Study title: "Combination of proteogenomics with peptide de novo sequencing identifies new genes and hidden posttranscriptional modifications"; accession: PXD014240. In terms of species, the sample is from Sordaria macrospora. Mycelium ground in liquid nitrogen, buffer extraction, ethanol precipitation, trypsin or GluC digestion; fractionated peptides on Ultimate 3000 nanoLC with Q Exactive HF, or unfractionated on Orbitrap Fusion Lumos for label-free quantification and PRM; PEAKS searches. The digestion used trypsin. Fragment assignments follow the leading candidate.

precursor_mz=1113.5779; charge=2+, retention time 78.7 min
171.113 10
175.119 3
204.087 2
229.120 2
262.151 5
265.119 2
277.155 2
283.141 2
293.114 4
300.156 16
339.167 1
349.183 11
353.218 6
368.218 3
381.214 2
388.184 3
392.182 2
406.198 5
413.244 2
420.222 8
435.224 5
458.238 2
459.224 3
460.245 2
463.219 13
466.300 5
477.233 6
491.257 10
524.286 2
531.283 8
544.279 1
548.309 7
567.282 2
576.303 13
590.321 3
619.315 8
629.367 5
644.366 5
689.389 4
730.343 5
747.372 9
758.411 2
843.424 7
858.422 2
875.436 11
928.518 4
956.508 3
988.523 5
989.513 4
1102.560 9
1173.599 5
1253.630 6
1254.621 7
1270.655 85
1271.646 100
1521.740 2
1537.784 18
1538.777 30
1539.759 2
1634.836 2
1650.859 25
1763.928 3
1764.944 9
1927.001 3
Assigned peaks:
171.11: b2
175.12: y1
229.12: VE internal
262.15: y2
265.12: EY-CO internal
277.16: YL internal
283.14: PAN internal
293.11: EY internal
300.16: b3
349.18: y3
381.21: LLN[-17.0265]G internal
388.18: EYL-H2O internal
392.18: VEY internal
406.20: EYL internal
420.22: y4
435.22: a4
463.22: b4
491.26: y5
524.29: PANLQ internal
548.31: a5
576.30: b5
619.32: y6
689.39: b6
730.34: y7-NH3
747.37: y7
843.42: b8
875.44: y8
928.52: a9
956.51: b9
988.52: y9
1102.56: y10
1173.60: y11
1253.63: y12-NH3
1270.66: y12
1537.78: y15
1538.78: y15 13C
1650.86: y16
1763.93: y17
1927.00: y18
Putative peptide: AVEYLLN[-17.0265]GIPANLQQQAASSR
Confidence: favoured
Measured neutral mass: 2225.141 Da